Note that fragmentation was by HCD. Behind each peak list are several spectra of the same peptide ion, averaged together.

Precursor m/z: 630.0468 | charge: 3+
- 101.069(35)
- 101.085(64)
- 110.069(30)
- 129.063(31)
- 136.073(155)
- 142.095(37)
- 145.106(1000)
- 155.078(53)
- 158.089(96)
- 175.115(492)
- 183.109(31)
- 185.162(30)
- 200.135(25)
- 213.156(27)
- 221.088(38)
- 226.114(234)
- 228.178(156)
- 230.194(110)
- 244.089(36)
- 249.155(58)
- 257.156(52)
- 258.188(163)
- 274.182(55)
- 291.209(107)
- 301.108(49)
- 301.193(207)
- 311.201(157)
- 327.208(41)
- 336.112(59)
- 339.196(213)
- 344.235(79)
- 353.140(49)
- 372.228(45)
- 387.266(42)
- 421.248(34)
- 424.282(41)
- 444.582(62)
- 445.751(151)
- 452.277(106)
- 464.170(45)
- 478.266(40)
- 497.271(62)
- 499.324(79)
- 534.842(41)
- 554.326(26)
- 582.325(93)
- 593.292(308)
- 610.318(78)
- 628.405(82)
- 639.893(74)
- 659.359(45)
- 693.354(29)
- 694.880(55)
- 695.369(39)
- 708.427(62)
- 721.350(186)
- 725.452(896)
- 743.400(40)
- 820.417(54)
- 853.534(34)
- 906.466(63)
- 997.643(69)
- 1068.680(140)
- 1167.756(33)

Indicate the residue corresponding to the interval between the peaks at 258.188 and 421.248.
Observed 163.060, residue mass 163.063, matched to tyrosine (Y).

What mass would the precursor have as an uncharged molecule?
Taking the proton mass 1.00728 off the m/z and then multiplying by 3 gives 1887.119 Da.

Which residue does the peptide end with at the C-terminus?
R (arginine).

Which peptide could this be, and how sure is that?
[iTRAQ4plex]-IYGDQVAK[iTRAQ4plex]PGAIIVR [0.99]

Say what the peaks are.
101.069 → Q immonium
129.063 → int GA
136.073 → Y immonium
145.106 → cleaved tag
155.078 → int PG
158.089 → y1-NH3
175.115 → y1
185.162 → int IV-CO
213.156 → int IV
221.088 → int YG
226.114 → int PGA
230.194 → a1
244.089 → int DQ
257.156 → y2-NH3
258.188 → b1
274.182 → y2
301.108 → int GDQ
336.112 → int YGD
339.196 → int PGAI
344.235 → int AK[iTRAQ4plex]
387.266 → y3
421.248 → b2
452.277 → int PGAII
464.170 → int YGDQ
478.266 → b3
499.324 → y8++
534.842 → y9++
582.325 → b8++
593.292 → b4
628.405 → y6
639.893 → y11-NH3++
659.359 → b10++
693.354 → a5
694.880 → b11++
708.427 → y7-NH3
721.350 → b5
725.452 → y7
820.417 → b6
997.643 → y8
1068.680 → y9
1167.756 → y10

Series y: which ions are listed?
y1, y2, y3, y6, y7, y8, y9 and y10.